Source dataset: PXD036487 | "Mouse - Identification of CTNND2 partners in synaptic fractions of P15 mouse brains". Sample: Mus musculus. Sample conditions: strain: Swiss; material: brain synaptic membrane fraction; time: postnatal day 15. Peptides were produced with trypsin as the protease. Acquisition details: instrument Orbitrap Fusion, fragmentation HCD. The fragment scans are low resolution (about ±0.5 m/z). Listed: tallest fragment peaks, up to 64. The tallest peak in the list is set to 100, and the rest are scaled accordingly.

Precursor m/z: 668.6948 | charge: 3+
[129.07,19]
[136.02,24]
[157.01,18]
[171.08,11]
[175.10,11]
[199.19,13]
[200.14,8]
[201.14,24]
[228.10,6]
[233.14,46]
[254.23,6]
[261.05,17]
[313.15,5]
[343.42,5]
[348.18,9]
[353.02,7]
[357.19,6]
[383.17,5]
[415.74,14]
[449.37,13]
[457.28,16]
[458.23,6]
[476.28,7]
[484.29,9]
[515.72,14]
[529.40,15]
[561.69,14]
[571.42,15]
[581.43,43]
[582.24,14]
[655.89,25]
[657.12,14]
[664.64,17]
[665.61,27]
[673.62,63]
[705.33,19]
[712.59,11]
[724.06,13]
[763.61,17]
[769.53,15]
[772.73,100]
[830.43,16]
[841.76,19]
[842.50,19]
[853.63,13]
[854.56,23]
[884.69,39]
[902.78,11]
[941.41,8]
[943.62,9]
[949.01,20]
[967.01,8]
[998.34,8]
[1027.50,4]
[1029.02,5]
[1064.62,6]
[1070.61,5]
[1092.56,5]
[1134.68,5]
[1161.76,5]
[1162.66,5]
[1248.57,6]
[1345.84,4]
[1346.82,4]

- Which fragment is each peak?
  y4+ 457.28, y7+ +PLY 830.43, y7++ 415.74, y8++ +H 484.29, y9+ +P 1064.62, y10+ +P 1161.76, y10++ 581.43, y11+ +S 1248.57, y12+ +P 1345.84, y12++ 673.62, y12+++ 449.37, y13++ +T 724.06, y14++ +P 772.73, y16++ +PY 902.78, b2+ +LS 201.14, y1-H2O+ 129.07, y14-H2O++ 763.61, b16-H2O++ 842.50, imm(Y) 136.02, y4+ iso1 458.23, y10+ iso1 1162.66, y12+ iso1 1346.82

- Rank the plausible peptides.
  LSPYPTPSPPHPLYPGRK [0.99]

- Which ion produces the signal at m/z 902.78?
  m/z 902.78 is identified as y16++, representing the last 16 residues (PYPTPSPPHPLYPGRK), charge 2+.

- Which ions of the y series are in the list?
  y4, y7, y8, y9, y10, y11, y12, y13, y14 and y16.

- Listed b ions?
  b2.

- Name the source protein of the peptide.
  Tight junction-associated protein 1 (Tjap1, Q9DCD5), residues 308 to 325.